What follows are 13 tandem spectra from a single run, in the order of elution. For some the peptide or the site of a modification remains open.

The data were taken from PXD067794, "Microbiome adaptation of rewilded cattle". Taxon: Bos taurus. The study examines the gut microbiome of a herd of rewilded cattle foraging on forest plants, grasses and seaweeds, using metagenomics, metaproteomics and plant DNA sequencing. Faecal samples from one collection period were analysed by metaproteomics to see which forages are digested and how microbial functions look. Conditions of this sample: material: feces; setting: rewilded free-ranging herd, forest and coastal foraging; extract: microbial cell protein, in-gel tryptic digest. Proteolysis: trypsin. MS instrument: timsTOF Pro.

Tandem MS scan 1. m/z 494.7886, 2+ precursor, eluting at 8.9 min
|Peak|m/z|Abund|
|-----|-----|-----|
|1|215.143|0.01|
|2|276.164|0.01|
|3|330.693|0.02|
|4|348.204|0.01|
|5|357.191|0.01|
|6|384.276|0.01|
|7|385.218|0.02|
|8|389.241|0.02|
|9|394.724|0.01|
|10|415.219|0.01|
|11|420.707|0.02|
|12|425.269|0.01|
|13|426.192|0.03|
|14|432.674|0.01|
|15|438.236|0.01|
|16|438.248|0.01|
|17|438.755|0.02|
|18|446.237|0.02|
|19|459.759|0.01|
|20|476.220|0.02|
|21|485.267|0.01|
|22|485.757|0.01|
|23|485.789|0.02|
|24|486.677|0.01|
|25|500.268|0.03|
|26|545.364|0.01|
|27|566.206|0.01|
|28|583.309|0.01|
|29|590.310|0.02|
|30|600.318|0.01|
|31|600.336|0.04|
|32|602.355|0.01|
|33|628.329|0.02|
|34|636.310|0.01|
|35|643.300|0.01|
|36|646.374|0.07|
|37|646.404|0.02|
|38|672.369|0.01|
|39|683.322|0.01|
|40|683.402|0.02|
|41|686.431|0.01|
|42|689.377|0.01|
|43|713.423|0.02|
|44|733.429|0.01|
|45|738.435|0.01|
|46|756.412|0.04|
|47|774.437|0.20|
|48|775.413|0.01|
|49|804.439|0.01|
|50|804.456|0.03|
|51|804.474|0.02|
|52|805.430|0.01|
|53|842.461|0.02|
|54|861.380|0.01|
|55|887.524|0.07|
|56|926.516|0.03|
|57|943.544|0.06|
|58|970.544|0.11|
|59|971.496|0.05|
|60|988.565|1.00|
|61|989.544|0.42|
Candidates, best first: no confident match

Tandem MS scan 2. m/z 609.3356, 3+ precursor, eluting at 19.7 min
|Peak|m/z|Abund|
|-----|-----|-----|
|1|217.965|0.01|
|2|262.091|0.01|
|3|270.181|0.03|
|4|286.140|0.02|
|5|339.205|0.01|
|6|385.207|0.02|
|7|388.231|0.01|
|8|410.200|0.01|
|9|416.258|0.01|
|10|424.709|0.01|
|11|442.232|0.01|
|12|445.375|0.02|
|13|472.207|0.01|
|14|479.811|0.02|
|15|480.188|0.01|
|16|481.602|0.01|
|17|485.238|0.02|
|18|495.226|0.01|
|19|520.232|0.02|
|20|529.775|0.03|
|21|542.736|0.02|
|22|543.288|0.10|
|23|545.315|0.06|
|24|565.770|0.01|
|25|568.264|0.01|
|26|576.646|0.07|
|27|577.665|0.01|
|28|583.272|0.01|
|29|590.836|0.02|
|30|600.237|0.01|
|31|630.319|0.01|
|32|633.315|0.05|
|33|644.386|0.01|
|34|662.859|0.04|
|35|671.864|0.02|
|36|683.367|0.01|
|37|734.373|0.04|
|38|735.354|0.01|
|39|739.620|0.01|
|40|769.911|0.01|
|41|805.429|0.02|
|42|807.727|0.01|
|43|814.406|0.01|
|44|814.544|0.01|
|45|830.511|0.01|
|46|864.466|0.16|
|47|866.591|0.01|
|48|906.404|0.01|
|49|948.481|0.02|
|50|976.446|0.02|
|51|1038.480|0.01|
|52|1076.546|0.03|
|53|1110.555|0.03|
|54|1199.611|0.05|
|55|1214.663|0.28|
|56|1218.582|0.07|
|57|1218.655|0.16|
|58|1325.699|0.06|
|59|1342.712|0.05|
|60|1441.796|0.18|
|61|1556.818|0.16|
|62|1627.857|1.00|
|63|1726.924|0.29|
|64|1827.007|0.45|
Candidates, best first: {"VVADVQPC(+57.02)KGKVEAVAR": "90%"}
Error: -1.7 ppm; Explained intensity: 57%; Species: Bos taurus
Peak identities: 270.181 [b3+], 286.140 [internal VAD], 385.207 [b4+], 416.258 [y4+], 543.288 [y15+++], 662.859 [y12-H2O++], 671.864 [y12++], 769.911 [y14-H2O++], 805.429 [y15-H2O++], 1214.663 [y11+], 1325.699 [y12-NH3+], 1342.712 [y12+], 1441.796 [y13+], 1556.818 [y14+], 1627.857 [y15+], 1726.924 [y16+]

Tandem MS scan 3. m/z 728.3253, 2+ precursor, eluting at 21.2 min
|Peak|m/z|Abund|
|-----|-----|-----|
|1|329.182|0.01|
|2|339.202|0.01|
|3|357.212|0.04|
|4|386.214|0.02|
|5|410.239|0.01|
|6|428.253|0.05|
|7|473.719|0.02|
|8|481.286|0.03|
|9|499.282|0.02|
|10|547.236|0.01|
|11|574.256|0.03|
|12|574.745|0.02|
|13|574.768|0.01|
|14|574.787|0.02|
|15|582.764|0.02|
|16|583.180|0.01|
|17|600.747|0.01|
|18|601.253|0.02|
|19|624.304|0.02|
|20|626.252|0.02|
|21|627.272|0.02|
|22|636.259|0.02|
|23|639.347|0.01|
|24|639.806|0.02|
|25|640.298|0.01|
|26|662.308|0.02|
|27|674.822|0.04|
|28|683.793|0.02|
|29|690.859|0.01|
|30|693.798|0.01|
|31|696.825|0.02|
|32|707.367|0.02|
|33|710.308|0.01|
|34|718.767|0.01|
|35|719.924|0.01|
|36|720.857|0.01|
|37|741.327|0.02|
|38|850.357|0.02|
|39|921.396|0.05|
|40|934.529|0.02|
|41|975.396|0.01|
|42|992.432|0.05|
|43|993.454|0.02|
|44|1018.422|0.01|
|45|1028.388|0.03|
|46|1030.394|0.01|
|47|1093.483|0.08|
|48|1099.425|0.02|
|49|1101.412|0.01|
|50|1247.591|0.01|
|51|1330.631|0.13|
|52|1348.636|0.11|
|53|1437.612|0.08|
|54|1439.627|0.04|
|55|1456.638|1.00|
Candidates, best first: unidentified

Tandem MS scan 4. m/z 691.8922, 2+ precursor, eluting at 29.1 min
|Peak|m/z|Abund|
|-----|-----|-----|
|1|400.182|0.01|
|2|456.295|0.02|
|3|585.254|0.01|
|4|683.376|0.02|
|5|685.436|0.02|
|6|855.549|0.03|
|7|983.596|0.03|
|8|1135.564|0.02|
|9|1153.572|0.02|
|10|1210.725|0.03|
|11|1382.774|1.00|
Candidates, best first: unidentified

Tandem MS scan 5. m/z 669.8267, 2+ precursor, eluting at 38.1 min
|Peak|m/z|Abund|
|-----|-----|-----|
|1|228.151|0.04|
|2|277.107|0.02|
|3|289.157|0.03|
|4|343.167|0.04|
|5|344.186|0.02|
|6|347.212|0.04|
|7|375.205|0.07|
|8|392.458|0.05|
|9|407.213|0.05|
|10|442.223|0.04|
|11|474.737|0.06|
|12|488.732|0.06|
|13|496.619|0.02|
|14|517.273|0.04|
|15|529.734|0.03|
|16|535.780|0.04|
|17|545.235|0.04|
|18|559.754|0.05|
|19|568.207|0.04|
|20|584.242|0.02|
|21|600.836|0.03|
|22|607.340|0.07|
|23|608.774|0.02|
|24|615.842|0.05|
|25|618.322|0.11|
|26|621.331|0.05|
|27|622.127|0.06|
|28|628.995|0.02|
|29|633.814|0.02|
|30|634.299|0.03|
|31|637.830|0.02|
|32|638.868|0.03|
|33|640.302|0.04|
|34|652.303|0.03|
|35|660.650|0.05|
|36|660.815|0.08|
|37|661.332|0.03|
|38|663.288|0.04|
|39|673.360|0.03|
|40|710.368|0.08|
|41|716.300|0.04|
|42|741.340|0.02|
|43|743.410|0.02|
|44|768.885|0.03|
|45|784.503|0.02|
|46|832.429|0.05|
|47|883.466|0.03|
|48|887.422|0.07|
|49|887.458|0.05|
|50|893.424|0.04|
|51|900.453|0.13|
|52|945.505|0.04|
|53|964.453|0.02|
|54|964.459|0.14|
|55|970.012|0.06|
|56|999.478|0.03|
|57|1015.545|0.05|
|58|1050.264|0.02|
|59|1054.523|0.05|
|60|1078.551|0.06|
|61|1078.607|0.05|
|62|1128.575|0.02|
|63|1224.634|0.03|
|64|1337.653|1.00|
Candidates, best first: unassigned

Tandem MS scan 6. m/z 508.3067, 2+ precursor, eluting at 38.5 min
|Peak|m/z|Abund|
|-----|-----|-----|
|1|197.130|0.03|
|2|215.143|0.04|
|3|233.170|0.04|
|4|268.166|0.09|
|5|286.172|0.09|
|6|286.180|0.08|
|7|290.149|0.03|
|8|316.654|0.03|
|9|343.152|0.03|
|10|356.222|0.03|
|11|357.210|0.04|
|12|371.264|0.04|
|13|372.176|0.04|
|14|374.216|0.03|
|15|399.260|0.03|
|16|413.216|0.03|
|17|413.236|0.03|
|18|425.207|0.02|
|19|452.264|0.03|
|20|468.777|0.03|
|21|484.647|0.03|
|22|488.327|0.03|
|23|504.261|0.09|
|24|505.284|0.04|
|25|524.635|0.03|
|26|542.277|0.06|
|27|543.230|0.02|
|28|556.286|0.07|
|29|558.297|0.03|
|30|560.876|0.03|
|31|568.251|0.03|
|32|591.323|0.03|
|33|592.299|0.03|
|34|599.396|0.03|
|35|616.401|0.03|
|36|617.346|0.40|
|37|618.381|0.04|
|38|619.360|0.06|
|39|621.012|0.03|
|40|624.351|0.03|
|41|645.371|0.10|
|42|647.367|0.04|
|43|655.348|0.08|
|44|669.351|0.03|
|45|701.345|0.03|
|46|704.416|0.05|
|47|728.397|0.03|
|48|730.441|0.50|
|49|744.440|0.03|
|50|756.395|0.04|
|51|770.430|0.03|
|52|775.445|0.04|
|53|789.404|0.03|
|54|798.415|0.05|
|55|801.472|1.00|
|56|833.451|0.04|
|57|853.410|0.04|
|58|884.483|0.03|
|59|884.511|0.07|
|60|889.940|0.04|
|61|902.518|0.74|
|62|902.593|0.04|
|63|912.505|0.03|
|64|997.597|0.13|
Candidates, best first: no confident match

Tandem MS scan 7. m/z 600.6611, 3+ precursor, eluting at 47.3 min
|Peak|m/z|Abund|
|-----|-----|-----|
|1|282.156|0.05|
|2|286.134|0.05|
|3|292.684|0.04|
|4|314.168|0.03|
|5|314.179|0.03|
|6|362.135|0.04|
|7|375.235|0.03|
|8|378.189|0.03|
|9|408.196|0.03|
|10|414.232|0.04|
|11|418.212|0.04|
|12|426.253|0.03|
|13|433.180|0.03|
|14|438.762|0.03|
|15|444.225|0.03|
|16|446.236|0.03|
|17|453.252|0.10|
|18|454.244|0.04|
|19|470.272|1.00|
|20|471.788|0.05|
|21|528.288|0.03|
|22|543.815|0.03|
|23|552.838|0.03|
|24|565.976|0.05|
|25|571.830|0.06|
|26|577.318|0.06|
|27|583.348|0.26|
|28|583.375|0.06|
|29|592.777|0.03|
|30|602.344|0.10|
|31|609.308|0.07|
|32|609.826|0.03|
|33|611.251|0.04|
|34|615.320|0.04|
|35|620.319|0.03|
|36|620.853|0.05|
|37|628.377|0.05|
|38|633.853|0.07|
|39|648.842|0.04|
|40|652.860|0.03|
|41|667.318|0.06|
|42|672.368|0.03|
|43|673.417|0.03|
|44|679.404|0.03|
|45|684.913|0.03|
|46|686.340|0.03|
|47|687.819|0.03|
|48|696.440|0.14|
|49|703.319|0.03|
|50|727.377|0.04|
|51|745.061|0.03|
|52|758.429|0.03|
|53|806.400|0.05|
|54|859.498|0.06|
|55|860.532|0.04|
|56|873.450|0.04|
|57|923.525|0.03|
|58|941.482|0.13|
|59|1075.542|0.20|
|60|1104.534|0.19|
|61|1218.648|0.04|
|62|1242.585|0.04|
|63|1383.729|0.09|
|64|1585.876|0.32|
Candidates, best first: {"DVAM(+15.99)KPPSVYLLPPTR": "99%"}
Error: -2.0 ppm; Explained intensity: 54%
Peak identities: 286.134 [b3+], 378.189 [b7++], 433.180 [b4+], 444.225 [internal AM(+15.99)KP], 453.252 [y4-NH3+], 470.272 [y4+], 571.830 [y10++], 583.348 [y5+], 609.308 [b11++], 679.404 [y6-NH3+], 696.440 [y6+], 859.498 [y7+], 941.482 [b9+], 1104.534 [b10+], 1585.876 [y14+]

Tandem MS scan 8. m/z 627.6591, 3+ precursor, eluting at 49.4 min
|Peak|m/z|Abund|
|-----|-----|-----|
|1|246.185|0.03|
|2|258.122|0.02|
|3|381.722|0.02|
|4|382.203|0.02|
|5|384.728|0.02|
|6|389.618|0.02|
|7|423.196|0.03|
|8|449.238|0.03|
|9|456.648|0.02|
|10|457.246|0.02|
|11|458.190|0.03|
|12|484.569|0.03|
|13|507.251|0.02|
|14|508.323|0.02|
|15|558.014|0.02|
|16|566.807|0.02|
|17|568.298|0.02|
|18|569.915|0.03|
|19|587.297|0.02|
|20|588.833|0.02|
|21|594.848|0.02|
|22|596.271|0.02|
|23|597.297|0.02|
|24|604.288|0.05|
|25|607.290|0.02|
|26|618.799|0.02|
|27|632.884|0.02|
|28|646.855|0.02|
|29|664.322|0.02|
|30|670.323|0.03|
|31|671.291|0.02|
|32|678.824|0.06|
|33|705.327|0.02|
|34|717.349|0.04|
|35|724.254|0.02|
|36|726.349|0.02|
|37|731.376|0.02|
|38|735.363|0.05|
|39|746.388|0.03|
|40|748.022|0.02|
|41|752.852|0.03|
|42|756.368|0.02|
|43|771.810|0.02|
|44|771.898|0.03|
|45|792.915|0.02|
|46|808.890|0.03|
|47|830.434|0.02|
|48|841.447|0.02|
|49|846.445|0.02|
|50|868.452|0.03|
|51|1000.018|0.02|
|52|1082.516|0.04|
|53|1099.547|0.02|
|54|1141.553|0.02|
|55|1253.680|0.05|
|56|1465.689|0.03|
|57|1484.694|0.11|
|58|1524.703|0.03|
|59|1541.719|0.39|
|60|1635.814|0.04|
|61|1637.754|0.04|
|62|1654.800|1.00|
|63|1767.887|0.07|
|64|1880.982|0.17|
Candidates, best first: unknown

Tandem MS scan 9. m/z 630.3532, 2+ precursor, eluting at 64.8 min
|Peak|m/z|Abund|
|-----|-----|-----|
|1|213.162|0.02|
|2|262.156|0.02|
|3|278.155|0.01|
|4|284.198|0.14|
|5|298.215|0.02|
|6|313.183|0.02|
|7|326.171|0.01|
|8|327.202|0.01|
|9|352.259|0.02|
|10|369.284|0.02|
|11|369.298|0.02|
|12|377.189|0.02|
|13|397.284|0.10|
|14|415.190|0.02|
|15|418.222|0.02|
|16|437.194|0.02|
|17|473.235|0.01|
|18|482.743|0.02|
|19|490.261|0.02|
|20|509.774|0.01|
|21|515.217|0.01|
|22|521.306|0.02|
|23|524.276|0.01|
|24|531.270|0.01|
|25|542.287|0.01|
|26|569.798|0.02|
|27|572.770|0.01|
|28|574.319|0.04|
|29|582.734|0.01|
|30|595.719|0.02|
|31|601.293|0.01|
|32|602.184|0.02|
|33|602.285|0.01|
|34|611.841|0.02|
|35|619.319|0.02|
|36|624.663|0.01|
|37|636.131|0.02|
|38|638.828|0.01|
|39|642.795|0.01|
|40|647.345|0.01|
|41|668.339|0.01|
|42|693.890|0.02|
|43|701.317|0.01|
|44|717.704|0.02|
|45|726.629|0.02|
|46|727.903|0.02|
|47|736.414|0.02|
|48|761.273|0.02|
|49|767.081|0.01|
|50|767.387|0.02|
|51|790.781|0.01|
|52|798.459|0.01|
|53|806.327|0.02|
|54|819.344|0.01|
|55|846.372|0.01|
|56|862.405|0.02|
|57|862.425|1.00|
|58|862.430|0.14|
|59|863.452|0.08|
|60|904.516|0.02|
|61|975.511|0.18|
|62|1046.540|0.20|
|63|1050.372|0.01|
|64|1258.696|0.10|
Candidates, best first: no peptide assigned

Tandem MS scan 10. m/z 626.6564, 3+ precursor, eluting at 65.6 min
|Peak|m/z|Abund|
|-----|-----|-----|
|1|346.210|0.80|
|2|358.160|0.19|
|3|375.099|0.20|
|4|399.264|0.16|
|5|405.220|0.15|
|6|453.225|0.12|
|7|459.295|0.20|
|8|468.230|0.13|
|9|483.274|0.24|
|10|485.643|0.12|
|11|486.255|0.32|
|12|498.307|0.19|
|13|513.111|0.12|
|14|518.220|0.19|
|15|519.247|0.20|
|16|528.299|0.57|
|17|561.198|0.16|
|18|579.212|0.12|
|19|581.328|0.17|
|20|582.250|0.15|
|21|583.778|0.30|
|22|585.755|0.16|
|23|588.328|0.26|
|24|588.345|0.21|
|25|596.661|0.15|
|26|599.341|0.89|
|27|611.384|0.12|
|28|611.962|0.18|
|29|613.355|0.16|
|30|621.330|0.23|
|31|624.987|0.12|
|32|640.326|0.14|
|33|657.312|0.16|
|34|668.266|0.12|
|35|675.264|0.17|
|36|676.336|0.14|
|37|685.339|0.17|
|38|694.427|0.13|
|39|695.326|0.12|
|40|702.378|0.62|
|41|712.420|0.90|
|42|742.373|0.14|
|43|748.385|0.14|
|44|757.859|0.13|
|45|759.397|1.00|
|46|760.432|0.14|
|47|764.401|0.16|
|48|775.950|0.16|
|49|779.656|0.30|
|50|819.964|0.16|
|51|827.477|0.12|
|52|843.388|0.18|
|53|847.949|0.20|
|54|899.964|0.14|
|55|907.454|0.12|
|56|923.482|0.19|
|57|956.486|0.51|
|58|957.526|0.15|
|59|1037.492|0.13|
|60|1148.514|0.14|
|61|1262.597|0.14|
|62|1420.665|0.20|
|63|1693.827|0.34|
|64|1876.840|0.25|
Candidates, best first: no peptide assigned

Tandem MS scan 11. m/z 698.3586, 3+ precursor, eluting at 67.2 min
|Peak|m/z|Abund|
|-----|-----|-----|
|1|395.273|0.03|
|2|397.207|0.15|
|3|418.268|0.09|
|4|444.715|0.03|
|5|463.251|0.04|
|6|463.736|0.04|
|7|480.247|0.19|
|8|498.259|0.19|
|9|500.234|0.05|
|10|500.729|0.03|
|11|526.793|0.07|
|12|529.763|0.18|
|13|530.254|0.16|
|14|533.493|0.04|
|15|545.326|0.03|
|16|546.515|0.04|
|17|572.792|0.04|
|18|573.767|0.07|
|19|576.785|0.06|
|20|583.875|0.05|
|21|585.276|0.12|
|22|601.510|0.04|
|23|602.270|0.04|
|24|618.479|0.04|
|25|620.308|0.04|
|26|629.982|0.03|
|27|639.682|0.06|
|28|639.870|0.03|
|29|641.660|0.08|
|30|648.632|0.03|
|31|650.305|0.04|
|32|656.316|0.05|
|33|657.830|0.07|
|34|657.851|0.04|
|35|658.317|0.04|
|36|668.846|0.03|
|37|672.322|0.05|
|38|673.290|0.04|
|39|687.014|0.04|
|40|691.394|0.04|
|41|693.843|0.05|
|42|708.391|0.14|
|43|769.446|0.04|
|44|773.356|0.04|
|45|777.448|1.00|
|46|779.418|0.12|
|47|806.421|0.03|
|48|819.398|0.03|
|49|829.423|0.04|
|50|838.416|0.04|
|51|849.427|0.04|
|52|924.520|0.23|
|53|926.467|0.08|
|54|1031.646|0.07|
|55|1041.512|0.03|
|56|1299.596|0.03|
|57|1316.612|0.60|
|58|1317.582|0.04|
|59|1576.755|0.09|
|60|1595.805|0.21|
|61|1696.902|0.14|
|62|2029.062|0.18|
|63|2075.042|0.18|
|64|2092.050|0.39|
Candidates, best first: {"LGPETPLAM(+15.99)DQFPYVALSK": "99%"}
Error: -0.5 ppm; Explained intensity: 53%
Peak identities: 397.207 [b4+], 418.268 [y4+], 480.247 [b5-H2O+], 498.259 [b5+], 526.793 [y9++], 641.660 [y17+++], 657.830 [y11++], 708.391 [b7+], 777.448 [y7+], 779.418 [b8+], 924.520 [y8+], 926.467 [b9+], 1041.512 [b10+], 1299.596 [b12-NH3+], 1316.612 [b12+], 1576.755 [b14+], 1595.805 [y14+]

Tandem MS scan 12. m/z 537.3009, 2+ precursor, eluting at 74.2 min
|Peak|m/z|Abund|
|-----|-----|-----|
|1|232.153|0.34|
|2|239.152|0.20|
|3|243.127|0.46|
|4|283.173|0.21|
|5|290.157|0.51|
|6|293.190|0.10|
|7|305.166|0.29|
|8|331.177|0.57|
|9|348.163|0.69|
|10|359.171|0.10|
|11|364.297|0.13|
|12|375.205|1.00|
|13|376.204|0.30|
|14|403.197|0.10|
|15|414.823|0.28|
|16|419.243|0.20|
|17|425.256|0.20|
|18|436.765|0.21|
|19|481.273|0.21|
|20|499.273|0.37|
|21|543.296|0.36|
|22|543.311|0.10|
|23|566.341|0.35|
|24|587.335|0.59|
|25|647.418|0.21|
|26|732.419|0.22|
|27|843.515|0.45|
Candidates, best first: none found

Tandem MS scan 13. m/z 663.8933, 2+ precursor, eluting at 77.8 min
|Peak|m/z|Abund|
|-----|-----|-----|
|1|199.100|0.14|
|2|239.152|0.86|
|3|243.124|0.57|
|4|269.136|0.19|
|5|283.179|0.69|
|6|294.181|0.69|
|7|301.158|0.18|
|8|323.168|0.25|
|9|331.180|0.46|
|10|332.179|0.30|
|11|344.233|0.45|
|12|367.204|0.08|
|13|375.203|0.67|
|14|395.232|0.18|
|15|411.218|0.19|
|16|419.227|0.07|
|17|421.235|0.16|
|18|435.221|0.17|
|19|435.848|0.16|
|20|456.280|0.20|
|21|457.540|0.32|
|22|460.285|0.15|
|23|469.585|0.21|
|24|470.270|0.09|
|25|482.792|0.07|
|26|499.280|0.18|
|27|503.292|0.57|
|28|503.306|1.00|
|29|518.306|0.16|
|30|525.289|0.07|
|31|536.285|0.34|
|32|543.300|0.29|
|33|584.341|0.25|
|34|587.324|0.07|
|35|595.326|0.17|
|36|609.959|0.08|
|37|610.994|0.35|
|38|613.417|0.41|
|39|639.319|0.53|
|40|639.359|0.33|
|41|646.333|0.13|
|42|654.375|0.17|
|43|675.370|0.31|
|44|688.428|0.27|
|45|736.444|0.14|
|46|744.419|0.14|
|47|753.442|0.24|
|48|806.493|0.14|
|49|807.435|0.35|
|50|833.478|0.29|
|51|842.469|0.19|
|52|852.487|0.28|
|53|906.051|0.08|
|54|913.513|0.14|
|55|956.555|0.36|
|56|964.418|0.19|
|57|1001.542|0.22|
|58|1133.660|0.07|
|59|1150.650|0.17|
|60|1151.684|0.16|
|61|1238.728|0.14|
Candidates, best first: unidentified